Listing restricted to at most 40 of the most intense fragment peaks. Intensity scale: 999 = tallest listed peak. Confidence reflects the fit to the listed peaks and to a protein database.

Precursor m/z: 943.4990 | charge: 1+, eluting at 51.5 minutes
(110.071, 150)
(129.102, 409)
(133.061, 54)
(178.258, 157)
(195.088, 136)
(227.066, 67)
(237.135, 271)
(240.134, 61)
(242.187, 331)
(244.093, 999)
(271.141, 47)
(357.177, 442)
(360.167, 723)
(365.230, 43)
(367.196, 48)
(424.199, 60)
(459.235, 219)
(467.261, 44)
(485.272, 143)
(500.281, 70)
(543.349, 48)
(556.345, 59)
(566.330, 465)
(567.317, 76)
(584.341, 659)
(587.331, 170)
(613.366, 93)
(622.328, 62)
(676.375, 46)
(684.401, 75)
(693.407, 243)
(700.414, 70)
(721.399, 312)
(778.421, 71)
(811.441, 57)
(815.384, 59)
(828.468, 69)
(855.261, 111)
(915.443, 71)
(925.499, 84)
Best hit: DQLKVHGF (prob. 99%)
Formula: C43H66N12O12
Calculated monoisotopic mass: 942.4923 Da
Cleavages seen: 7 of 7
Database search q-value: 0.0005
Observed mass: 942.492 Da
Explained peaks:
360.17: y3
459.24: y4
587.33: y5
700.41: y6
828.47: y7
244.09: b2
357.18: b3
485.27: b4
584.34: b5
721.40: b6
778.42: b7
811.44: y7-NH3
467.26: b4-H2O
566.33: b5-H2O
567.32: b5-NH3
556.35: a5
693.41: a6
195.09: HG internal
237.14: VH internal
242.19: LK internal
365.23: KVH internal
110.07: H immonium

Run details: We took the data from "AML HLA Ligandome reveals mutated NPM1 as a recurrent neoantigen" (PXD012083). The biological material was derived from Homo sapiens. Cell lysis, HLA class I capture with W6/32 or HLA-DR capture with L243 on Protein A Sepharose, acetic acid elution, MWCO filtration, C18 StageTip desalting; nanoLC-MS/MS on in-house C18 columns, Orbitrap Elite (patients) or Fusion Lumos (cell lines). Conditions of this sample: clinical group: acute myeloid leukemia; extract: HLA-bound peptides (immunoprecipitation). Sample preparation did not include digestion with a protease. These are HCD spectra.